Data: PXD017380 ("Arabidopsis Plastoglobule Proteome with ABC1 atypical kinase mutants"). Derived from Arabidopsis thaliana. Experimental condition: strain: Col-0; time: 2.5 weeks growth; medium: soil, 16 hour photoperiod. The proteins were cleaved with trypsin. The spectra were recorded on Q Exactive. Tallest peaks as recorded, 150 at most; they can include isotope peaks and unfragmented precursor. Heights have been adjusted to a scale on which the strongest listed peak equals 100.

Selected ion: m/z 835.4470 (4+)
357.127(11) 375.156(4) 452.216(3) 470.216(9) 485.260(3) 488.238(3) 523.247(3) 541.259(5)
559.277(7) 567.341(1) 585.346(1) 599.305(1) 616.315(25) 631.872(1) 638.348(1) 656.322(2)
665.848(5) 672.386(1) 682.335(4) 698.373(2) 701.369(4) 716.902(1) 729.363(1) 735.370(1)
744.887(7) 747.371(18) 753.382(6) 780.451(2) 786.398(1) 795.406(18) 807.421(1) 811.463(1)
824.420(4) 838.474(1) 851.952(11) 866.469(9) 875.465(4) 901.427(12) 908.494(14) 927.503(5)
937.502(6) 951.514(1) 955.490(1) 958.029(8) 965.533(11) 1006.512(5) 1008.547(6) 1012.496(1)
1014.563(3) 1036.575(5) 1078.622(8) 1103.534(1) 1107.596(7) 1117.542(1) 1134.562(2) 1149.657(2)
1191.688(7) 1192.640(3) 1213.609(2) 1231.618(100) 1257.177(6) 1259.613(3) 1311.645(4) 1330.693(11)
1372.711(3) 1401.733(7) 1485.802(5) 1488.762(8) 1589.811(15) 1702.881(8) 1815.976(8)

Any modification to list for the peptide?
No.

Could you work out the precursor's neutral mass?
3337.759 Da. Working: subtract the proton mass 1.00728 from the m/z, then multiply by 4.

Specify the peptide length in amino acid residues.
Length: 33 residues.

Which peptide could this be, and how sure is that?
DTASIAPAVEGIDALVILTSAVPQMKPGFDPSK (prob. 99%)

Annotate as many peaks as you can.
1231.618,y11
616.315,y11²⁺
747.371,y7
795.406,y15²⁺
1589.811,y15
908.494,y17²⁺
851.952,y16²⁺
1330.693,y12
1702.881,y16
958.029,y18²⁺
1488.762,y14
1815.976,y17
1107.596,y21²⁺
559.277,b6
744.887,y14²⁺
1401.733,y13
1257.177,y24²⁺
1006.512,y9
541.259,b6-H2O
927.503,y27³⁺
665.848,y12²⁺
375.156,b4
1311.645,b14
875.465,y8
701.369,y13²⁺
485.260,int PQMK
1014.563,y19²⁺
488.238,b5
1192.640,y23²⁺
1134.562,y10
1213.609,y11-H2O
656.322,b7
1012.496,b11
955.490,b10
1117.542,y10-NH3
786.398,y15-H2O²⁺
729.363,y7-H2O

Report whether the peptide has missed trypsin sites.
The peptide contains none.

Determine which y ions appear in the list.
y7, y8, y9, y10, y11, y12, y13, y14, y15, y16, y17, y18, y19, y21, y23, y24 and y27.